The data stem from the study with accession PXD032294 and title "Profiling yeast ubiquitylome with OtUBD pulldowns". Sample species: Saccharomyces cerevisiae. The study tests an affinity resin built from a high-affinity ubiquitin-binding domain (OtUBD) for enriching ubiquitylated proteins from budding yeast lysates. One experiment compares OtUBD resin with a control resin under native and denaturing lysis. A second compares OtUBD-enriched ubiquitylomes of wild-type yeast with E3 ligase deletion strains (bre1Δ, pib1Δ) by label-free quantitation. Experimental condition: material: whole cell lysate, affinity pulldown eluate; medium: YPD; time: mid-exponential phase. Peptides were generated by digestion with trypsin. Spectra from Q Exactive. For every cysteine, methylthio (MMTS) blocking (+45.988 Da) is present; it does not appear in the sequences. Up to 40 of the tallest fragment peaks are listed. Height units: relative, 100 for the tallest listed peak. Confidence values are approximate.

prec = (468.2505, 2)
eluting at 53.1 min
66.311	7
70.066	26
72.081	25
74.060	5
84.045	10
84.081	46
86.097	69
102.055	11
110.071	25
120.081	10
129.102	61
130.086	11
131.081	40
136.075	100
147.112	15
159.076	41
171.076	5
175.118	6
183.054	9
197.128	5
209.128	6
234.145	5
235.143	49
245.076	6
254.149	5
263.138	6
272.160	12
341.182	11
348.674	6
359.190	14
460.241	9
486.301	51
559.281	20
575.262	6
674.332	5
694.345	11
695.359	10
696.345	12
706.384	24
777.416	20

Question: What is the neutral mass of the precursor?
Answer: Result 934.486 Da; calc: (m/z − 1.00728) × 2.

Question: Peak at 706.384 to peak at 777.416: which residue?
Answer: The gap amounts to 71.032; the matching residue is alanine (A) at residue mass 71.037.

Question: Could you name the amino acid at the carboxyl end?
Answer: Arginine [R].

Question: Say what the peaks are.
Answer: 175.12: y1 +R, 486.30: y4 +PLT, 706.38: y6 +GY, 777.42: y7 +A, 159.08: b2 +SA, 235.14: y4-NH3 2+, 131.08: a2, 70.07: Imm-P, 74.06: Imm-T, 86.10: Imm-L/I, 136.08: Imm-Y

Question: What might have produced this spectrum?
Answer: SAAGYPLTR
Certainty: 0.99

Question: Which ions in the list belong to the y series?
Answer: y1, y4, y6 and y7.